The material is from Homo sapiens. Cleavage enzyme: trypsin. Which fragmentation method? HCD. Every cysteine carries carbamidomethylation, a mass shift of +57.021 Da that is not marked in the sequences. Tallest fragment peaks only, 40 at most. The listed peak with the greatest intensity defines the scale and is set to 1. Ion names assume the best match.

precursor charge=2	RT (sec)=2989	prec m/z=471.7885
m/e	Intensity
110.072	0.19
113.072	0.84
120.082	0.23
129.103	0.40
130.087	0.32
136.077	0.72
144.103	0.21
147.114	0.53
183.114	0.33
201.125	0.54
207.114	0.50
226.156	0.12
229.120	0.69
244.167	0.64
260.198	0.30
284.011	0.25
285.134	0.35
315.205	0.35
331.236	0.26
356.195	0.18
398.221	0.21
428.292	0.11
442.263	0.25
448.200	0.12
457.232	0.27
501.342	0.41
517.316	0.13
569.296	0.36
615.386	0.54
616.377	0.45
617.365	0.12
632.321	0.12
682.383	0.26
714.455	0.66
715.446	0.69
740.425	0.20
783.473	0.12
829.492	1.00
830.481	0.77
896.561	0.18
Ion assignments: [(147.11, "y1+"), (260.20, "y2+"), (331.24, "y3+"), (501.34, "y5+"), (615.39, "y6+"), (714.46, "y7+"), (229.12, "b2+"), (129.10, "y1-H2O+"), (130.09, "y1-NH3+"), (201.13, "a2+"), (356.20, "int. NGLA")]
Candidates, best first:
1. LDVNGLALK [99%]
Chemical formula: C42H75N11O13; Calculated monoisotopic mass: 941.5546 Da; Precursor mass error: +8.3 ppm; From protein: Probable methyltransferase-like protein 25 (METTL25, Q8N6Q8); Organism: Homo sapiens; Observed mass: 941.562 Da